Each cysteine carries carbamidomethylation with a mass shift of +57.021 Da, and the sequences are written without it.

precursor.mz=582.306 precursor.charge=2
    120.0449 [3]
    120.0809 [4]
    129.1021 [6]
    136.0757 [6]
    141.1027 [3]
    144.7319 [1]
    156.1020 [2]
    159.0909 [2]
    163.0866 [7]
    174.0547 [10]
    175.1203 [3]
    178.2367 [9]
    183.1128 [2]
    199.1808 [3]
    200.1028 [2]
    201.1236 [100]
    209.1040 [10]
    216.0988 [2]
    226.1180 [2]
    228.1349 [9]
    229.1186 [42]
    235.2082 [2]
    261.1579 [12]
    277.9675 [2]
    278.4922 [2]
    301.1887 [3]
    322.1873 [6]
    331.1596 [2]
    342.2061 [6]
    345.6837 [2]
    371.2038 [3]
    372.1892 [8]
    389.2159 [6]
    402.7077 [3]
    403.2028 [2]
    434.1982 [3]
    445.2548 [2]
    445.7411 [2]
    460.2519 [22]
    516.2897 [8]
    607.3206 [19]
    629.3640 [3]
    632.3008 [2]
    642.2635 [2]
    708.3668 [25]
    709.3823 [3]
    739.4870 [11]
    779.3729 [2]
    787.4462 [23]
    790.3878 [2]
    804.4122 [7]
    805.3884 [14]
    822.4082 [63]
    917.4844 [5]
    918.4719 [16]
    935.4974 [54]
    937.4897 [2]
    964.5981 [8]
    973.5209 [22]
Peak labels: 261.1579 (y2), 389.2159 (y3), 460.2519 (y4), 607.3206 (y5), 708.3668 (y6), 822.4082 (y7), 935.4974 (y8), 229.1186 (b2), 342.2061 (b3), 129.1021 (y1-H2O), 371.2038 (y3-H2O), 372.1892 (y3-NH3), 345.6837 (y6-H2O²⁺), 804.4122 (y7-H2O), 805.3884 (y7-NH3), 402.7077 (y7-H2O²⁺), 403.2028 (y7-NH3²⁺), 917.4844 (y8-H2O), 918.4719 (y8-NH3), 201.1236 (a2), 200.1028 (int AQ), 216.0988 (int NT), 228.1349 (int LN), 120.0809 (Imm-F)
First choice: DILNTFAQNK [0.99]
Mods: none; Explained intensity: 71%; Bonds covered: 7 of 9; Observed mass: 1162.597 Da; Order taken from the database: D1-I2, N9-K10

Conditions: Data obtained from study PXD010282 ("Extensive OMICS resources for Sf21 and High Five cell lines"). The study's record names Spodoptera frugiperda and Trichoplusia ni. Experimental condition: strain: High Five; material: cells; extract: tryptic peptides, high pH reversed-phase prefractionated; method: MaxQuant Andromeda peak list, HCD FTMS. The peptides result from digestion with trypsin. Fragments with a clear isotope pattern were recalculated as singly charged ions.